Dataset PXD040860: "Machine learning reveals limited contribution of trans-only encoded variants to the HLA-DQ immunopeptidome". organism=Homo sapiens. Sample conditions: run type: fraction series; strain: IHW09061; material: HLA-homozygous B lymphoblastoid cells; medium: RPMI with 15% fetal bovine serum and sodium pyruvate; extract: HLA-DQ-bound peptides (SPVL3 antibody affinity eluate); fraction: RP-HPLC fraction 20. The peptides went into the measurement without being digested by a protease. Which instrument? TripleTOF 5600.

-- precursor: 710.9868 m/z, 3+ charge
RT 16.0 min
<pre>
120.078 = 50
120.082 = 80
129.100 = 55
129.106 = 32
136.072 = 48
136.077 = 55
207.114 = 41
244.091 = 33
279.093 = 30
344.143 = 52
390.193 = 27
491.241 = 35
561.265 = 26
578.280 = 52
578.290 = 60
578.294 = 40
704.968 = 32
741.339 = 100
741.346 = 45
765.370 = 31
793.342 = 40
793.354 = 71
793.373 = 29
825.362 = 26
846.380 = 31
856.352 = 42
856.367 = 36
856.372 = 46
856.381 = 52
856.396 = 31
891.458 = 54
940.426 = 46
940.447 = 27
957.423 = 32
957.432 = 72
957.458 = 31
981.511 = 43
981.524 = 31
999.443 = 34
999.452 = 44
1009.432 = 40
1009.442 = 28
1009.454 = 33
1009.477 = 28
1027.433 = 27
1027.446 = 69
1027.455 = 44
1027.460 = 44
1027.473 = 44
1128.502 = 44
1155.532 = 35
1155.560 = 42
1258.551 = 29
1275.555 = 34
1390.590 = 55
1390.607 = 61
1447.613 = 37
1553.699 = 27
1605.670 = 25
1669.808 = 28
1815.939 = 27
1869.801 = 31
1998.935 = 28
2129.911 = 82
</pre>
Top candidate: YDQRTEFSFTDYSTKEN, probability 99%
PTMs: none
Chemical formula: C93H131N23O35
Error: +9.7 ppm
Intensity explained: 36%
Cleavages seen: 12 of 16
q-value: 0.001
Organism: Homo sapiens
Observed mass: 2129.939 Da
Stretches of unproven order: Y1-D2, Q3-E6
Peak assignments:
y3: 390.193
y4: 491.241
y5: 578.280
y6: 741.339
y7: 856.367
y8: 957.423
b2: 279.093
b6: 793.342
b7: 940.426
b8: 1027.446
b10: 1275.555
b11: 1390.590
b12: 1553.699
b15: 1869.801
b16: 1998.935
y2-18: 244.091
y5-17: 561.265
b8-18: 1009.442
b10-17: 1258.551
a8: 999.452
precursor-18^3: 704.968
F immonium: 120.082
Y immonium: 136.077